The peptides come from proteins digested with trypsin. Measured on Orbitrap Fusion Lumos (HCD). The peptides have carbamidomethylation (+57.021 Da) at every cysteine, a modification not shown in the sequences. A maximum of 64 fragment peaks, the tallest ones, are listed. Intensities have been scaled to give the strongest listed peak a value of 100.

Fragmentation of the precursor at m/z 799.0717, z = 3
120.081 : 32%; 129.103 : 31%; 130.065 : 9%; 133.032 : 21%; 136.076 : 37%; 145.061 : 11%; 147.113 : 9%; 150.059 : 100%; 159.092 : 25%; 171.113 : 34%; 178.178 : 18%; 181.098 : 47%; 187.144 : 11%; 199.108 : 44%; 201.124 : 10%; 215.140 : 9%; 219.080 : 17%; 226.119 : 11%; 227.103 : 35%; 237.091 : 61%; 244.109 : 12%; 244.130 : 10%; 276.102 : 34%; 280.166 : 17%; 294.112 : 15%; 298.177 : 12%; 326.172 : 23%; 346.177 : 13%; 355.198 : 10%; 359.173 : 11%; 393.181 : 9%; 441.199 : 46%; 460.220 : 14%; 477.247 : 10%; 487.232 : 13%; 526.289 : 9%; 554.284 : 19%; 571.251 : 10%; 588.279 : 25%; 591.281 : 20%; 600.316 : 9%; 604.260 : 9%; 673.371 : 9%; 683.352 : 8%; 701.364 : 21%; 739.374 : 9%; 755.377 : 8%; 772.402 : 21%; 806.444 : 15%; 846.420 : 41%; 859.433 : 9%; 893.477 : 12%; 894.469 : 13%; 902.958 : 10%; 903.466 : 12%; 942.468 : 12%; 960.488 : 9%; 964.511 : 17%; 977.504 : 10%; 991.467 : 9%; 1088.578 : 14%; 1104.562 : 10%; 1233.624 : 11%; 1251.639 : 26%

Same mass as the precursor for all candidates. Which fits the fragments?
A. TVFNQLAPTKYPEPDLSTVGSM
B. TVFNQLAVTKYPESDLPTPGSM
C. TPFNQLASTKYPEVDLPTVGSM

Candidate C, TPFNQLASTKYPEVDLPTVGSM.

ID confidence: 0.99
Identified fragments:
150.059	y1
237.091	y2
181.098	b2-H2O
441.199	internal PEVD
199.108	b2
846.420	b15²⁺
136.076	imm. Y
227.103	internal PE
171.113	a2
276.102	y3-H2O
120.081	imm. F
1251.639	b11
588.279	b5
326.172	internal PEV
701.364	b6
772.402	b7
591.281	y6
554.284	internal PEVDL
280.166	internal PTV-H2O
219.080	y2-H2O
294.112	y3
460.220	b4
1088.578	b10
346.177	b3
487.232	internal PFNQ
903.466	b16²⁺ iso1
942.468	b9-H2O
298.177	internal PTV
226.119	internal VGS-H2O
359.173	internal PFN
145.061	internal GS
1233.624	b11-H2O
201.124	internal TV
902.958	b16²⁺
355.198	internal PTVG
244.130	internal VGS
571.251	b5-NH3
859.433	b8
960.488	b9
739.374	b13²⁺
393.181	y4
600.316	internal PFNQL
673.371	a6
683.352	b6-H2O
755.377	b7-NH3